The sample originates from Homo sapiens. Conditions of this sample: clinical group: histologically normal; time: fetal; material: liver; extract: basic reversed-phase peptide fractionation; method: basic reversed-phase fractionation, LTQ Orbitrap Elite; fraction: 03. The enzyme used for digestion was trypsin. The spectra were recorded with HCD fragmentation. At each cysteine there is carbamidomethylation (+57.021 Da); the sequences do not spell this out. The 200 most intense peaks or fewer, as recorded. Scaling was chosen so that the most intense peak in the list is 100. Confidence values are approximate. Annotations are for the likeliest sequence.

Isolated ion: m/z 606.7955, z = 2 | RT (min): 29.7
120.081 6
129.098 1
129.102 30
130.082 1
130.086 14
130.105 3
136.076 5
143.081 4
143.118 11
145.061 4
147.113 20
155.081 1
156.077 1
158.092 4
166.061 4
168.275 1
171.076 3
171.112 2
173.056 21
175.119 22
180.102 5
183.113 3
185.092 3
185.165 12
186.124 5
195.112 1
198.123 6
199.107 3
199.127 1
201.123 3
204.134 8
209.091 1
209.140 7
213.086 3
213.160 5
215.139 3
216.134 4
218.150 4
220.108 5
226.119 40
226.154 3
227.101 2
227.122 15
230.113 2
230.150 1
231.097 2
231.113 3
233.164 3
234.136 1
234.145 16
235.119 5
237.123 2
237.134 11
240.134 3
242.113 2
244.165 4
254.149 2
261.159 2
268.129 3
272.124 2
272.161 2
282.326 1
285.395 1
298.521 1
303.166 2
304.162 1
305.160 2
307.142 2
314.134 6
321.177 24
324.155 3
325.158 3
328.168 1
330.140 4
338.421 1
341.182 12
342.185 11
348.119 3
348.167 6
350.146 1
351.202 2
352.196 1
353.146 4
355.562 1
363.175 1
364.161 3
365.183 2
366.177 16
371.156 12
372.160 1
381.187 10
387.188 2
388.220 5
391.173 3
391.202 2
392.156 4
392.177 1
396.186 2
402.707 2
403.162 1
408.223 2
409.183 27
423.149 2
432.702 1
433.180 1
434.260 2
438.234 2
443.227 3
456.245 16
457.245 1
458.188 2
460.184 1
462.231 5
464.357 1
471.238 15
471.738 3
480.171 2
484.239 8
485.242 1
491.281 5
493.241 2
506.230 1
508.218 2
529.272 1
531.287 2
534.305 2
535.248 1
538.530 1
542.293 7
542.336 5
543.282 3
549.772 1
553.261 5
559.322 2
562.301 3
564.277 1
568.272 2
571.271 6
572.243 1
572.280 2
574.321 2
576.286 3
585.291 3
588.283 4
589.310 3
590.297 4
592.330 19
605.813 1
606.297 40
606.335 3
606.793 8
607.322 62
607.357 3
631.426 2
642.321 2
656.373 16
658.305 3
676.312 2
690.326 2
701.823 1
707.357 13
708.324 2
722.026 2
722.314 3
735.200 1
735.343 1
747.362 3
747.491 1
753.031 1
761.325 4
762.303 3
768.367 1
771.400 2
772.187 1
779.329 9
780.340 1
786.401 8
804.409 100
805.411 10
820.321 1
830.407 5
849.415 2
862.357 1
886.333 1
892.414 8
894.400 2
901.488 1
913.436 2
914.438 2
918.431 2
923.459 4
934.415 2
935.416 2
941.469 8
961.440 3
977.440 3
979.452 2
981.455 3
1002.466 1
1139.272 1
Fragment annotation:
y1	147.113
y2	234.145
y3	321.177
y4	434.260
y5	491.281
y6	592.330
y7	707.357
y8	804.409
y8^2	402.707
y9	941.469
y9^2	471.238
b1	173.056
b2	272.124
b3	409.183
b6	722.314
b7	779.329
b8	892.414
b9	979.452
y1-H2O	129.102
y1-NH3	130.086
y2-H2O	216.134
y3-H2O	303.166
y6-H2O	574.321
y7-NH3	690.326
y8-H2O	786.401
y9-H2O	923.459
y9-H2O^2	462.231
b3-H2O	391.173
b3-NH3	392.156
b6-NH3^2	353.146
b7-H2O	761.325
b7-NH3	762.303
b9-H2O	961.440
a1	145.061
a3	381.187
precursor^2	606.793
int(GI-CO)	143.118
int(GI)	171.112
int(IS-H2O)	183.113
int(PD-CO)	185.092
int(IS)	201.123
int(VH-CO)	209.140
int(PD)	213.086
int(HP)	235.119
int(VH)	237.134
int(TGI-H2O)	254.149
int(TGI)	272.161
int(PDT)	314.134
int(HPD)	350.146
int(PDTG)	371.156
int(DTGI)	387.188
int(PDTGI)	484.239
int(PDTGIS)	571.271
y1-H2O+i	130.105
int(PDTG)+i	372.160
b3-H2O+i	392.177
y9^2+i	471.738
int(PDTGI)+i	485.242
int(PDTGIS)+i	572.280
y8+i	805.411
Hits: {"[Carbamyl]-Q[Deamidated]VHPDTGISSK": "firm"}
PTMs: carbamylation on the N-terminus and deamidation on Q1
Precursor mass error: -1.5 ppm
Intensity explained: 47%
Observed mass: 1211.576 Da